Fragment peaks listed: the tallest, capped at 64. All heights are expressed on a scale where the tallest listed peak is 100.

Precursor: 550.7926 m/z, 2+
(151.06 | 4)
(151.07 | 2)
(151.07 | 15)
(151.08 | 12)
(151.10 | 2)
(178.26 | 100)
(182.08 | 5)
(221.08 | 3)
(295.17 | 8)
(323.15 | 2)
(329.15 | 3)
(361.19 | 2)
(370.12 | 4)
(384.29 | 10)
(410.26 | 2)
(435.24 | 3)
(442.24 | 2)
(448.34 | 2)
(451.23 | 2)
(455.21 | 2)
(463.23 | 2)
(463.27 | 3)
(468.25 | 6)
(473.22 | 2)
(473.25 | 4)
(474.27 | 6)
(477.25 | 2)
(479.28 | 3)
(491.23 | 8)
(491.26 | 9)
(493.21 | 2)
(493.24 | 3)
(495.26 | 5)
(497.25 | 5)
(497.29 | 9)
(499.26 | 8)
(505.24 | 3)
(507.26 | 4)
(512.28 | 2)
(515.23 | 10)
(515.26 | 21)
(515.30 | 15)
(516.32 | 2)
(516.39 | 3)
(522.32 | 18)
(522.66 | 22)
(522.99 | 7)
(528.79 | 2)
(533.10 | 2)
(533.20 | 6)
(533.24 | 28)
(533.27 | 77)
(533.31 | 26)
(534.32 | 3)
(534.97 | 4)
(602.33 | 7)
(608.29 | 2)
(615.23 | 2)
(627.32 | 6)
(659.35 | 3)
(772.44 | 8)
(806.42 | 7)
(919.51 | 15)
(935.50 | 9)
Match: NVFIQGFLY
ID confidence: probable
Lower-ranked matches: -
PTMs: none; Precursor mass error: +0.4 ppm; Share of listed intensity explained: 12%; Bond coverage: 6 of 8; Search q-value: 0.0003; Protein match: WASH complex subunit 4 (WASHC4, Q2M389); Organism: Homo sapiens; Observed mass: 1099.571 Da
Fragment assignments:
| m/z | ion |
|---|---|
| 182.08 | y1 |
| 295.17 | y2 |
| 361.19 | b3 |
| 442.24 | y3 |
| 474.27 | b4 |
| 499.26 | y4 |
| 602.33 | b5 |
| 627.32 | y5 |
| 659.35 | b6 |
| 806.42 | b7 |
| 919.51 | b8 |

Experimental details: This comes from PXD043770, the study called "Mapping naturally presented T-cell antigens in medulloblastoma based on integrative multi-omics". The sample analysed here came from Homo sapiens. Conditions of this sample: material: brain tumor tissue; clinical group: medulloblastoma; extract: HLA class I immunoprecipitation (W6/32). Prep note: protease digestion skipped. How were the spectra acquired? On Orbitrap Fusion Lumos, using CID.